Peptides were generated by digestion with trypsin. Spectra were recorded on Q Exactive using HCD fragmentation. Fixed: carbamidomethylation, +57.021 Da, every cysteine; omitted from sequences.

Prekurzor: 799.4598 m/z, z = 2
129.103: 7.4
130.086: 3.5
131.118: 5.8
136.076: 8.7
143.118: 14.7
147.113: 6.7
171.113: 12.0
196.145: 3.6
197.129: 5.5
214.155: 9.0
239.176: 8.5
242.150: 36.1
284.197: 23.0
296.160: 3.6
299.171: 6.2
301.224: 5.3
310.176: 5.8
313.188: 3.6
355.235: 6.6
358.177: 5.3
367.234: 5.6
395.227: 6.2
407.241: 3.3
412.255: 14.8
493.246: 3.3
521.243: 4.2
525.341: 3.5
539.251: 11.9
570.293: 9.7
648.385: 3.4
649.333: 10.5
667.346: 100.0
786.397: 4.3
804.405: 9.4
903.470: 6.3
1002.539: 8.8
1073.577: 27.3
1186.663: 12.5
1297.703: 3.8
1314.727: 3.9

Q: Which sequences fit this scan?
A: GLIQIAVVHPPYYK - firm

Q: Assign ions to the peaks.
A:
147.113,y_1
310.176,y_2
570.293,y_4
667.346,y_5
804.405,y_6
903.470,y_7
1002.539,y_8
1073.577,y_9
1186.663,y_10
1314.727,y_11
171.113,b_2
284.197,b_3
412.255,b_4
525.341,b_5
129.103,y_1-H2O
130.086,y_1-NH3
1297.703,y_11-NH3
395.227,b_4-NH3
143.118,a_2
214.155,IQ-CO internal
242.150,IQ internal
313.188,QIA internal
355.235,LIQ internal
358.177,PPY internal
407.241,AVVH internal
521.243,PPYY internal
136.076,Y immonium

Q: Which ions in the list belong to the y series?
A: y1, y2, y4, y5, y6, y7, y8, y9, y10 and y11.

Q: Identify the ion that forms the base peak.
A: Identity of m/z 667.346: y_5 - the last 5 residues (PPYYK), charge 1+.